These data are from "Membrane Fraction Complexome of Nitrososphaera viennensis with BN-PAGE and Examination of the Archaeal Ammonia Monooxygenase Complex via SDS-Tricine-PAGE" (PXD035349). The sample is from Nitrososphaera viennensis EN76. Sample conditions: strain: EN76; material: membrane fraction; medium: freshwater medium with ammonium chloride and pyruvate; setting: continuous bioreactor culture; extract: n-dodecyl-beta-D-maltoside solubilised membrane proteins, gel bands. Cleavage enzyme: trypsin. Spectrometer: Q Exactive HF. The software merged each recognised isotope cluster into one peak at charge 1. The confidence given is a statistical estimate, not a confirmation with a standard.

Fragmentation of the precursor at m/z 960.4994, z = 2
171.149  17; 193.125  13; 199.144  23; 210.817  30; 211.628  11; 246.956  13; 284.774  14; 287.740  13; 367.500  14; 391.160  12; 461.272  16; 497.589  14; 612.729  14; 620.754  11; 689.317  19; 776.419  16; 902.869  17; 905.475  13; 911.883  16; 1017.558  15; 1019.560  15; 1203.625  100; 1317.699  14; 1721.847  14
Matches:
1. VVSSGSSIGEIQESVNSLK | 0.90
Elemental formula: C80H138N22O32 | Explained intensity: 44% | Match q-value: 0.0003 | Protein match: Uncharacterized protein (NVIE_016730, A0A060HR06) | Protein's organism: Nitrososphaera viennensis | Stretches of unproven order: S3-I8, G9-E10, I11-Q12, E13-V15, N16-K19
Assigned peaks: 171.149: a2; 199.144: b2; 461.272: y4; 776.419: y7; 1017.558: y9; 1203.625: y11; 1721.847: y17